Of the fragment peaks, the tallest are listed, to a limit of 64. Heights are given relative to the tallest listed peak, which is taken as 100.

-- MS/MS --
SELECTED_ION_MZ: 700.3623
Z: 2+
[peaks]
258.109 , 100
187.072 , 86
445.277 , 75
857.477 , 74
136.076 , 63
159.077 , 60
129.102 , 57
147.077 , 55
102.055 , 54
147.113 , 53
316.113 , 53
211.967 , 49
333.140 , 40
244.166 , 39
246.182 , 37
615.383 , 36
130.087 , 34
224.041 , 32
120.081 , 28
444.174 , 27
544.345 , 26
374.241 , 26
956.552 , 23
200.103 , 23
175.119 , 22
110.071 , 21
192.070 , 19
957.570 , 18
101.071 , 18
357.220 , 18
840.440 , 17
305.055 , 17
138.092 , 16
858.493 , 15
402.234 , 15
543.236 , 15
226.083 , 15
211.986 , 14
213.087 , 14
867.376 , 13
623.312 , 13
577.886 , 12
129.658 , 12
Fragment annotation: y1 +K = 147.113; y2 +V = 246.182; y3 +Q = 374.241; y4 +A = 445.277; y5 +V = 544.345; y6 +A = 615.383; y8 +NQ = 857.477; y9 +V = 956.552; b2 +DA = 187.072; b3 +E = 316.113; b4 +Q = 444.174; b5 +V = 543.236; y1-H2O = 129.102; y1-NH3 = 130.087; a2 = 159.077; internal-QA = 200.103; internal-EQ = 258.109; Imm-Q = 101.071; Imm-E = 102.055
Peptide call: DAEQVNQAVAQVK
How sure: 99%
Chemical formula: C58H98N18O22; Error: -0.2 ppm; Cleavages seen: 10 of 12; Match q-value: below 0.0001; From protein: 3-ketoacyl-ACP reductase (yoxD, A0AAQ3ESW1); Residues: 66-78; Residues whose order the peaks leave open: D1-A2, N6-Q7

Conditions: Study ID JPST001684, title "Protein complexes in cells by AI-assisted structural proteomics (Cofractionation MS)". The biological material was derived from Bacillus subtilis subsp. subtilis str. 168. Sample conditions: strain: 168. Digestion: trypsin. Spectra from Q Exactive.